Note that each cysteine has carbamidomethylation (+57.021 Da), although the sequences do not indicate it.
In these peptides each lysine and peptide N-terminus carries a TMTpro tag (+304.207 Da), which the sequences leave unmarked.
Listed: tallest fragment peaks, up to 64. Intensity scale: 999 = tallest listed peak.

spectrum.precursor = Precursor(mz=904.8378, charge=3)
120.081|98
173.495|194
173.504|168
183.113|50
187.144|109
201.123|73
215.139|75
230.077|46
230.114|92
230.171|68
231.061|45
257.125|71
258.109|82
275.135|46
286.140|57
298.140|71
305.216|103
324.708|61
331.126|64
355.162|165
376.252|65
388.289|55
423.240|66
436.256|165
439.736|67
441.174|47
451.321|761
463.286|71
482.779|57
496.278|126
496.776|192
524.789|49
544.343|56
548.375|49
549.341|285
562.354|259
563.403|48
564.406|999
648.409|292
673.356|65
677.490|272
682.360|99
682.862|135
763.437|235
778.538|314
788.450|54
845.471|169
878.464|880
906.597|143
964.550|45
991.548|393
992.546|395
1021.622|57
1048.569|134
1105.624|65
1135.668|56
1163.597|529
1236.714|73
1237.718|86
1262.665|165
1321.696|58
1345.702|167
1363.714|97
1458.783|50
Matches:
* MLVDDIGDVTITNDGATILK [almost certain]
Formula: C106[13C]14H204N24[15N]4O39S; Calculated monoisotopic mass: 2711.4912 Da; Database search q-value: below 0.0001; Residues the ladder does not order: G15-A16
Peaks accounted for: 183.113 is VT-H2O internal, 187.144 is TI-CO internal, 201.123 is VT internal, 215.139 is TI internal, 230.077 is ND internal, 230.114 is GAT internal, 231.061 is DD internal, 286.140 is DIG internal, 305.216 is cleaved tag, 331.126 is TND internal, 436.256 is b1, 451.321 is y1, 549.341 is b2, 564.406 is y2, 648.409 is b3, 677.490 is y3, 763.437 is b4, 778.538 is y4, 878.464 is b5, 906.597 is y6, 991.548 is b6, 992.546 is b6 M+1, 1021.622 is y7, 1048.569 is b7, 1135.668 is y8, 1163.597 is b8, 1236.714 is y9, 1237.718 is y9 M+1, 1262.665 is b9, 1345.702 is b10-H2O, 1363.714 is b10, 1458.783 is b11-H2O

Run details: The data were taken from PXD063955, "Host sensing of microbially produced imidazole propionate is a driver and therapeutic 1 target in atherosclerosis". Sample species: Mus musculus. Digestion was done with trypsin. Which instrument and fragmentation? Orbitrap Fusion and HCD.